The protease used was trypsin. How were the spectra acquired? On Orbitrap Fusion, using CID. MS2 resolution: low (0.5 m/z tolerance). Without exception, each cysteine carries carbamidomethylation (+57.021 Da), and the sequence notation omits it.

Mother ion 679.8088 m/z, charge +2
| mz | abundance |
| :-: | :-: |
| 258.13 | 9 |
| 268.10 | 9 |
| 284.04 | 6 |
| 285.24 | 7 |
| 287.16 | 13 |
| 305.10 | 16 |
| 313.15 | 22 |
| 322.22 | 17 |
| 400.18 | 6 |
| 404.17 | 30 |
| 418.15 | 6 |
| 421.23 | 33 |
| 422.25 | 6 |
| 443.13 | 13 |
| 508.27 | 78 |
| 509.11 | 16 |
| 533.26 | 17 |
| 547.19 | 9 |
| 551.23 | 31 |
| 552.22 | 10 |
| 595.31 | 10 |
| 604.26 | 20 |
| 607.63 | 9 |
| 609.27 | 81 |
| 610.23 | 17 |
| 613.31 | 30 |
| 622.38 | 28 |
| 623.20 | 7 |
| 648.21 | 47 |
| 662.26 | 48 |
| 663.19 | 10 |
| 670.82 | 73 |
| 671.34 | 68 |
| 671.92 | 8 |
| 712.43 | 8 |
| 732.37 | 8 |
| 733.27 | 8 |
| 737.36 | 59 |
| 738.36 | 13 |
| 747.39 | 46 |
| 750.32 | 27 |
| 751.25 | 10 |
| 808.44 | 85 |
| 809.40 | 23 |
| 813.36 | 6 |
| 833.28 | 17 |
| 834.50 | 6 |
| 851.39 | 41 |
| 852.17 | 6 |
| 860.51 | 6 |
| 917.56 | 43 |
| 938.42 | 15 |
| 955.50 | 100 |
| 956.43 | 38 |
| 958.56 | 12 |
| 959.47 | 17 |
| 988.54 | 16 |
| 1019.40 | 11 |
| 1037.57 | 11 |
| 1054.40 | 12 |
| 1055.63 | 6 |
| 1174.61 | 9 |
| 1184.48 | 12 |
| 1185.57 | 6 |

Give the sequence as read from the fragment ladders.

The 2+ precursor at m/z 679.8088 corresponds to a neutral mass of 1357.603 Da.

Starting from water plus a proton (19.018), the y series reads from the C-terminus:
y2 322.22: +303.20 = a mass that would fit F + R, or M(+15.99) + R
y3 421.23: +99.01 = V
y4 508.27: +87.04 = S
y5 609.27: +101.00 = T
y6 737.36: +128.09 = K/Q
y7 808.44: +71.08 = A
y8 955.50: +147.06 = F
y9 1054.40: +98.90 = V
From the last y ion to the intact peptide (MH+): 304.21 = an unread stretch

Series: b; read from: N-terminus; start: a proton (1.007):
b? 305.10: +304.09 = an unread stretch
b? 404.17: +99.07 = V
b? 551.23: +147.06 = F
b? 622.38: +71.15 = A
b? 750.32: +127.94 = K/Q
b? 851.39: +101.07 = T
b? 938.42: +87.03 = S
b? 1037.57: +99.15 = V
b? 1184.48: +146.91 = perhaps F, or M(+15.99)
Last b ion to MH+ minus water: 156.12 = R

Sequence with mass gaps: <gap 304.09>VFA(K/Q)TSV<gap 146.91>R.

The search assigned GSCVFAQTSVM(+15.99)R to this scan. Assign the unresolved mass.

304.09 = GSC(+57.02) (calculated 304.084)
146.91 = M(+15.99) (calculated 147.035)
Its calculated mass is 1357.612 Da, and the precursor gives 1357.603.

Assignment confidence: high
Fragment ions: {"287.16": "b3-H2O", "305.10": "b3", "322.22": "y2", "404.17": "b4", "421.23": "y3", "422.25": "y3 13C", "508.27": "y4", "509.11": "y4 13C", "533.26": "b5-H2O", "551.23": "b5", "552.22": "b5 13C", "604.26": "b6-H2O", "609.27": "y5", "610.23": "y5 13C", "622.38": "b6", "623.20": "b6 13C", "670.82": "precursor-H2O^2", "732.37": "b7-H2O", "733.27": "b7-NH3", "737.36": "y6", "738.36": "y6 13C", "750.32": "b7", "751.25": "b7 13C", "808.44": "y7", "809.40": "y7 13C", "833.28": "b8-H2O", "851.39": "b8", "938.42": "b9", "955.50": "y8", "956.43": "y8 13C", "1019.40": "b10-H2O", "1037.57": "b10", "1054.40": "y9", "1184.48": "b11", "1185.57": "b11 13C"}